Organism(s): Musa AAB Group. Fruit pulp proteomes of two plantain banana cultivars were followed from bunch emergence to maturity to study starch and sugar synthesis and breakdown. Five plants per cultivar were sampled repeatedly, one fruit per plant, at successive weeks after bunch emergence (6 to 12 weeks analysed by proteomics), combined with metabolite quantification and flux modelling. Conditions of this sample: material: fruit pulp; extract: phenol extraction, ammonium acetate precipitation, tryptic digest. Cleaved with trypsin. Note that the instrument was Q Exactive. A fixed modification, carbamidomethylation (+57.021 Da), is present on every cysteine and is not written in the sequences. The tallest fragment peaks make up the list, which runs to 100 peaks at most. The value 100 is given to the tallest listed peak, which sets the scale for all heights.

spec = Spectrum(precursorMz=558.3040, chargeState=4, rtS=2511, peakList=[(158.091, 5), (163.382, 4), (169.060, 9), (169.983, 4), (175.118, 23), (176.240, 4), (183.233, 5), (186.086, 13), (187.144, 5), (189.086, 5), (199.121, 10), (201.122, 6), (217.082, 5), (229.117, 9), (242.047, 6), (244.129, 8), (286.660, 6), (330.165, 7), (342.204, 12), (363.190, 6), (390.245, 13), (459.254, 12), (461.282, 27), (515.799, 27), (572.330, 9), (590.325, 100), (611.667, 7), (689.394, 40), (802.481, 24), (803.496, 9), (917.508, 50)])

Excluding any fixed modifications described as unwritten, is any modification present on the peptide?
No.

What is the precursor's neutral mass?
M = (m/z − 1.00728) × 4 = 2229.187 Da.

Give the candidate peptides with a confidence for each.
ANTLDKVESEILDLVEASKR (prob. 0.99)

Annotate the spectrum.
158.091 a2, 169.060 b2-NH3, 175.118 y1, 186.086 b2, 189.086 internal-ES-CO, 201.122 internal-LD-CO, 217.082 internal-ES, 229.117 internal-LD, 244.129 internal-DK, 286.660 y5-H2O(2+), 330.165 internal-TLD, 342.204 internal-ILD, 363.190 b7-NH3(2+), 390.245 y3, 459.254 y8(2+), 461.282 y4, 515.799 y9(2+), 572.330 y10(2+), 590.325 y5, 689.394 y6, 802.481 y7, 917.508 y8